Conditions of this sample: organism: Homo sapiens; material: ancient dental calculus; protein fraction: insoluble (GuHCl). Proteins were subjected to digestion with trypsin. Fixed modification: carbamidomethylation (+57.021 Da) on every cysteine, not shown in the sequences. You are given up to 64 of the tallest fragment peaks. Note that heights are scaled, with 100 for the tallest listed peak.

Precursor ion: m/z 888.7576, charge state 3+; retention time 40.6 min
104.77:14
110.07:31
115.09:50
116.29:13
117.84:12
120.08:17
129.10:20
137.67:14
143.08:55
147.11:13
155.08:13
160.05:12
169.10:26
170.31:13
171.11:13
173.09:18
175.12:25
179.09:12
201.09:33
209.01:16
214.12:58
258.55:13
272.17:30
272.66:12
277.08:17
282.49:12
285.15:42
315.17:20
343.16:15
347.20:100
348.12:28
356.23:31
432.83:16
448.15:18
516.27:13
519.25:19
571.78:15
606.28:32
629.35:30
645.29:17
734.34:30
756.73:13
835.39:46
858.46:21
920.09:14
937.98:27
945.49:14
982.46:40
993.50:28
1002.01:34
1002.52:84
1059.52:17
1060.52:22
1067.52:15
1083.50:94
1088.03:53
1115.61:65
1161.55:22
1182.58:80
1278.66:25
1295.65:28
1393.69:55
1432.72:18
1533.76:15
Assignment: AAAEM(+15.99)GEQLDVTHLVTFTQSGDTAR
Certainty: high, 99%
Molecular formula: C111H178N32O42S
Calculated mass: 2663.2497 Da
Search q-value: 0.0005
Precursor neutral mass: 2663.251 Da
Order taken from the database: E7-V11, G21-D22, T23-A24
Ion assignments: y1 +R (175.12), y3 +TA (347.20), y5 +GD (519.25), y6 +S (606.28), y7 +Q (734.34), y8 +T (835.39), y9 +F (982.46), y10 +T (1083.50), y11 +V (1182.58), y12 +L (1295.65), y13 +H (1432.72), y14 +T (1533.76), y19^2+ (1059.52), y20^2+ +G (1088.03), y21^2+ +M(+15.99) (1161.55), b2 +AA (143.08), b3 +A (214.12), b4 +E (343.16), a2 (115.09), a4 (315.17), internal TA-H2O (155.08), internal TA (173.09), internal AE (201.09), internal EM(+15.99) (277.08), internal AEM(+15.99) (348.12), immonium H (110.07), immonium F (120.08)